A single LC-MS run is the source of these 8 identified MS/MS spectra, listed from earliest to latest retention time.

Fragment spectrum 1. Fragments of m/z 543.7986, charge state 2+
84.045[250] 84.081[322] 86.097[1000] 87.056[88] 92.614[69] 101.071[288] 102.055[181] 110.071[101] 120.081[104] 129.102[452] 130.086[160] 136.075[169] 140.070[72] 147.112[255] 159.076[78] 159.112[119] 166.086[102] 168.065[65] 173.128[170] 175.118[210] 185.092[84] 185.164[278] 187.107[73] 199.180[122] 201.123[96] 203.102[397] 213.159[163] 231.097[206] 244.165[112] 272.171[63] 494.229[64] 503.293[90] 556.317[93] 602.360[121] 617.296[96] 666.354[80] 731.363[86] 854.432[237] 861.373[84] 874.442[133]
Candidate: VLSAVSGNPSR
Chance of being right: 90%
Monoisotopic mass: 1085.5829 Da; Precursor error: -0.3 ppm; Backbone bonds with an ion: 3 of 10; Protein's organism: Sparus aurata
Peak identities:
86.097 → imm L/I
185.164 → a2
175.118 → y1
213.159 → b2
874.442 → y9
617.296 → y6
87.056 → imm N

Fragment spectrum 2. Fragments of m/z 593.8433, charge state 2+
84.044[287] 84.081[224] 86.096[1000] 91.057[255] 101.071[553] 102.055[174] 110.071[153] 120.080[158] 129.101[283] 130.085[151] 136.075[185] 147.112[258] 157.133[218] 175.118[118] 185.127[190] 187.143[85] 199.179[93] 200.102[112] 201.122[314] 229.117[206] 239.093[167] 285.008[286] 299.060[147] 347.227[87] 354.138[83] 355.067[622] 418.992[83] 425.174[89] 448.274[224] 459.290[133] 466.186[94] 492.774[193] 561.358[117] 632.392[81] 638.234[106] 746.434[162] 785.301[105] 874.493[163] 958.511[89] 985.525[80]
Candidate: LAQQNAITSLK
Chance of being right: 99%
Monoisotopic mass: 1185.6717 Da; Precursor error: +0.3 ppm; Backbone bonds with an ion: 8 of 10; Protein's organism: Sparus aurata
Peak identities:
86.096 → imm L/I
101.071 → imm Q
84.044 → imm Q-NH3
129.101 → y1-H2O
147.112 → y1
84.081 → imm K-NH3
448.274 → y4
157.133 → a2
492.774 → y9-H2O++
185.127 → b2
874.493 → y8
746.434 → y7
130.085 → y1-NH3
561.358 → y5
347.227 → y3
632.392 → y6
985.525 → y9-NH3

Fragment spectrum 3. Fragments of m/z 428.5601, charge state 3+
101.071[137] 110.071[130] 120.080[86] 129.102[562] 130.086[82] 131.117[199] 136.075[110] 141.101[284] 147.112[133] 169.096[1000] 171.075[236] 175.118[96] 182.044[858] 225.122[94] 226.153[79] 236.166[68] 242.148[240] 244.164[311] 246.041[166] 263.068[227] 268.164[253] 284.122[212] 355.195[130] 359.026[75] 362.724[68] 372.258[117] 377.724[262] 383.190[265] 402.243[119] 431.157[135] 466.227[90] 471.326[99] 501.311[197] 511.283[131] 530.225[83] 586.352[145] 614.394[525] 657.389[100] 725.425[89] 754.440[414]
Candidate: DM[+15.9949]PAVPADVKPK
Chance of being right: 99%
Monoisotopic mass: 1282.6591 Da; Precursor error: -0.5 ppm; Backbone bonds with an ion: 9 of 11; Protein's organism: Sparus aurata
Peak identities:
129.102 → y1-H2O
754.440 → y7
244.164 → y2
383.190 → int. VPAD
377.724 → y7++
268.164 → int. PAV
263.068 → b2
284.122 → int. PAD
586.352 → y5
431.157 → b4
147.112 → y1
511.283 → int. PADVK
372.258 → y3
657.389 → y6
471.326 → y4
466.227 → b5-CH4SO
530.225 → b5
130.086 → y1-NH3
226.153 → y2-H2O
236.166 → y4++

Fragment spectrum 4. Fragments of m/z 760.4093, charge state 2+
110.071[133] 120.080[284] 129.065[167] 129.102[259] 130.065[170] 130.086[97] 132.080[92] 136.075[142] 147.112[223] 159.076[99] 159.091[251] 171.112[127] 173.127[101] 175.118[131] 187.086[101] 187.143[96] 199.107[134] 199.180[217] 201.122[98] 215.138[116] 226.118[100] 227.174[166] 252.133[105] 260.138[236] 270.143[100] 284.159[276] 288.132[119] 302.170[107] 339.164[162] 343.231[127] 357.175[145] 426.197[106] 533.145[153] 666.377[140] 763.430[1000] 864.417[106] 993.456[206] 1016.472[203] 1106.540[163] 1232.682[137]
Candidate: TWPTASIPPPEPVK
Chance of being right: 90%
Monoisotopic mass: 1518.8082 Da; Precursor error: -2.8 ppm; Backbone bonds with an ion: 5 of 13; Protein's organism: Sparus aurata
Peak identities:
763.430 → y7
129.102 → y1-H2O
159.091 → imm W
260.138 → a2
147.112 → y1
357.175 → int. PTAS
666.377 → y6
1232.682 → y12
343.231 → y3
288.132 → b2
252.133 → int. PTA-H2O
270.143 → int. PTA
130.086 → y1-NH3

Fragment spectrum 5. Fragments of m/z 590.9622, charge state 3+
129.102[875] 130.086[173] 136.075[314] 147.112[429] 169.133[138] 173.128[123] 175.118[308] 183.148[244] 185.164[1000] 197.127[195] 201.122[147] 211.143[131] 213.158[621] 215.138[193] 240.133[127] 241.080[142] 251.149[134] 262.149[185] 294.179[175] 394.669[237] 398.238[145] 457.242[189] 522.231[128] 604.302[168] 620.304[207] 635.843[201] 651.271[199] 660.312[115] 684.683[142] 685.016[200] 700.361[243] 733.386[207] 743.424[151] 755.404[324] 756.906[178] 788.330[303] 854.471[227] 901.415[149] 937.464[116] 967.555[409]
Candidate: KQELEEILHEMESR
Chance of being right: 85%
Lower-ranked matches: another sequence or form (confidence 15%)
Monoisotopic mass: 1769.8618 Da; Precursor error: +1.7 ppm; Backbone bonds with an ion: 6 of 13; Protein's organism: Sparus aurata
Peak identities:
175.118 → y1
788.330 → y6
394.669 → y6++
651.271 → y5
262.149 → y2
901.415 → y7
522.231 → y4
240.133 → b2-NH3

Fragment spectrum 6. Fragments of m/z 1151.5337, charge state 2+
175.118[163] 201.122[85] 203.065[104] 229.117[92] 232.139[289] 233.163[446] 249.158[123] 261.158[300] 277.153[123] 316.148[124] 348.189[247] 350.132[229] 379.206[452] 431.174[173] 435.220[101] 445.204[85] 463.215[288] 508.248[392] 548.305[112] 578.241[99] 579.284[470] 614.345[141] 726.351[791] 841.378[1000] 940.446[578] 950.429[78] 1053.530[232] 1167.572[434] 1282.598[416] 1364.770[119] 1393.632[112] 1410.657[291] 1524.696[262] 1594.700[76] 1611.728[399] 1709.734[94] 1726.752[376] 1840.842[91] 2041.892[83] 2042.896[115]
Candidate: IFSDLDSNQDNLVDFAEFGR
Chance of being right: 99%
Monoisotopic mass: 2301.0550 Da; Precursor error: -0.9 ppm; Backbone bonds with an ion: 18 of 19; Protein's organism: Sparus aurata
Peak identities:
841.378 → y7
726.351 → y6
940.446 → y8
579.284 → y5
379.206 → y3
233.163 → a2
1167.572 → y10
1282.598 → y11
1611.728 → y14
508.248 → y4
1726.752 → y15
261.158 → b2
1410.657 → y12
232.139 → y2
463.215 → b4
1524.696 → y13
348.189 → b3
1053.530 → y9
350.132 → int. FSD
431.174 → int. SDLD
175.118 → y1
316.148 → int. SDL
2042.896 → y18 isotope
1393.632 → y12-NH3
203.065 → int. SD
435.220 → a4
1709.734 → y15-NH3
229.117 → int. DL
445.204 → b4-H2O
201.122 → int. DL-CO
2041.892 → y18
1594.700 → y14-NH3

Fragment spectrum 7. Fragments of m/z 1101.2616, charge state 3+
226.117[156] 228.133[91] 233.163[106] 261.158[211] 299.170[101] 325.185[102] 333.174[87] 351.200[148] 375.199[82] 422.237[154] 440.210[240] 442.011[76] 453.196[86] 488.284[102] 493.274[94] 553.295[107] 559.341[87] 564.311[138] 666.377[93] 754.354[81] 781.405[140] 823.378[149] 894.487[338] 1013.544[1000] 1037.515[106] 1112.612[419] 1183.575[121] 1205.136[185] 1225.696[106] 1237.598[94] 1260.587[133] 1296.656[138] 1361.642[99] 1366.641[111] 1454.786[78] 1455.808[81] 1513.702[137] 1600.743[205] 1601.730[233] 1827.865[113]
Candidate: LDLPQVDLPPEETSLSLTQLVPELDLLGEK
Chance of being right: 90%
Monoisotopic mass: 3300.7592 Da; Precursor error: +1.1 ppm; Backbone bonds with an ion: 8 of 29; Protein's organism: Sparus aurata
Peak identities:
1013.544 → y9
1112.612 → y10
894.487 → b8
440.210 → int. PQVD
781.405 → b7
553.295 → int. PQVDL
1225.696 → y11
325.185 → int. PQV
666.377 → b6
333.174 → y3
559.341 → y5
453.196 → int. PPEE
Probable second peptide in the scan: LFIGGLSFETNEESLAAAFGK, charge 2, m/z 1101.07; its peaks: b2 261.158, y3 351.200, y4 422.237, b5 488.284, y5 493.274, y6 564.311, y12 1237.598, y13 1366.641, y14 1513.702, y15 1600.743, y18 1827.865

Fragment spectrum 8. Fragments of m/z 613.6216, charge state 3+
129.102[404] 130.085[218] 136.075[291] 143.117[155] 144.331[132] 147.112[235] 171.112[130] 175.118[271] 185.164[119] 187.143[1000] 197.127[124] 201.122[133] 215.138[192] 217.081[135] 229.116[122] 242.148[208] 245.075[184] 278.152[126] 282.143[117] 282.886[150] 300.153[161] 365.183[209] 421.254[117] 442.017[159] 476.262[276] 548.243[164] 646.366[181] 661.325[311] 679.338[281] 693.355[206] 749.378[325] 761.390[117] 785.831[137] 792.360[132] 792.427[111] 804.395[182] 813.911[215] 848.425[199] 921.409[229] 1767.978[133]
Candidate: DELADAVDSMIEEVFR
Chance of being right: 90%
Monoisotopic mass: 1837.8404 Da; Precursor error: +1.4 ppm; Backbone bonds with an ion: 5 of 15; Protein's organism: Sparus aurata
Peak identities:
661.325 → y5-H2O
679.338 → y5
175.118 → y1
245.075 → b2
217.081 → a2
421.254 → y3
792.427 → y6

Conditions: In terms of species, the sample is from Sparus aurata. The sample: material: skin mucus; treatment: hypoxia. The peptides come from proteins digested with trypsin. Data were collected on Q Exactive.